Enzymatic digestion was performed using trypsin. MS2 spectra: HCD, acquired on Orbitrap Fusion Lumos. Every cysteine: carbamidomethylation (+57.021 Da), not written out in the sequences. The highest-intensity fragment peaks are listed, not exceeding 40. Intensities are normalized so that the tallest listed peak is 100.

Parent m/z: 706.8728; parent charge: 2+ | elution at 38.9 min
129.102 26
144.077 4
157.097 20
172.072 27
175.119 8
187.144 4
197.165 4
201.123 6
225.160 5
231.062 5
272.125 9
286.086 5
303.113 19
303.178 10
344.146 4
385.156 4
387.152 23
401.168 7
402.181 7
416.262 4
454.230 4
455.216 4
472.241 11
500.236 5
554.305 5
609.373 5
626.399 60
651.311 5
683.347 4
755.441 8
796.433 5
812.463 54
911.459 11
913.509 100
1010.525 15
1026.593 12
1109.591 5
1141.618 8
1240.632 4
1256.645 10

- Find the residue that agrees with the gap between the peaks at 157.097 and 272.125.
  The interval measures 115.028 and matches aspartate (D), residue mass 115.027.

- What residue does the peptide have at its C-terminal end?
  R, that is, arginine.

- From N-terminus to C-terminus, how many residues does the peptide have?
  13 residues.

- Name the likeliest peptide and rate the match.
  GVDDITGEPLIQR [0.85]; alternatively GVDDLTGEPLIQR [0.10]

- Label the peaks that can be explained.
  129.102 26 a2
144.077 4 none
157.097 20 b2
172.072 27 none
175.119 8 y1
187.144 4 none
197.165 4 none
201.123 6 none
225.160 5 none
231.062 5 int(DD)
272.125 9 b3
286.086 5 none
303.113 19 none
303.178 10 y2
344.146 4 int(DDI)
385.156 4 none
387.152 23 b4
401.168 7 none
402.181 7 none
416.262 4 y3
454.230 4 none
455.216 4 none
472.241 11 a5
500.236 5 b5
554.305 5 none
609.373 5 y5-NH3
626.399 60 y5
651.311 5 none
683.347 4 none
755.441 8 y6
796.433 5 none
812.463 54 y7
911.459 11 none
913.509 100 y8
1010.525 15 none
1026.593 12 y9
1109.591 5 none
1141.618 8 y10
1240.632 4 none
1256.645 10 y11

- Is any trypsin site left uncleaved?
  There are none.

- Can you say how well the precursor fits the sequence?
  The theoretical value, m/z 706.8726, yields a relative error of +0.2 ppm.

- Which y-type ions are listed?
  y1, y2, y3, y5, y6, y7, y8, y9, y10 and y11.